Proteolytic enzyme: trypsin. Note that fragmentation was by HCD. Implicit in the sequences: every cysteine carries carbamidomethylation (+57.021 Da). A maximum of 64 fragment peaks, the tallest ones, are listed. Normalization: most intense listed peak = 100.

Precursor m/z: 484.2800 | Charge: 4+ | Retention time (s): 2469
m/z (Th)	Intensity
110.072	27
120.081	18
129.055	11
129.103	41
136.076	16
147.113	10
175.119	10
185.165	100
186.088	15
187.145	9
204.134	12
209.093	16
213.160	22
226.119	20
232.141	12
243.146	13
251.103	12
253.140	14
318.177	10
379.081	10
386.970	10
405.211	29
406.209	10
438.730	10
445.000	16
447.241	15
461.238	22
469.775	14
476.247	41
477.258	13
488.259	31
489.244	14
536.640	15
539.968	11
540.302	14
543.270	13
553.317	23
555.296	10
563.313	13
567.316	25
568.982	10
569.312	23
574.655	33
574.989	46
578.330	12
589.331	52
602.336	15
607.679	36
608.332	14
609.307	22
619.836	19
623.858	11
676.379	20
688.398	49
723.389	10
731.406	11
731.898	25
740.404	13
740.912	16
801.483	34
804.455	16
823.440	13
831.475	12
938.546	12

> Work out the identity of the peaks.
{"147.113": "y1 +K", "204.134": "y2 +G", "318.177": "y3 +N", "405.211": "y4 +S", "476.247": "y5 +A", "589.331": "y6 +L", "688.398": "y7 +V", "801.483": "y8 +L", "938.546": "y9 +H", "469.775": "y9^2", "619.836": "y11^2 +NW", "676.379": "y12^2 +I", "740.404": "y13^2 +Q", "804.455": "y14^2 +K", "536.640": "y14^3", "574.655": "y15^3 +N", "607.679": "y16^3 +V", "213.160": "b2 +LV", "567.316": "b9^2", "623.858": "b10^2 +L", "129.103": "y1-H2O", "731.406": "y13-H2O^2", "731.898": "y13-NH3^2", "185.165": "a2", "243.146": "internal NK", "110.072": "immonium H", "574.989": "y15^3 13C", "740.912": "y13^2 13C"}

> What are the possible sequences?
LVNKQINWHLVLASNGK
Confidence: 99%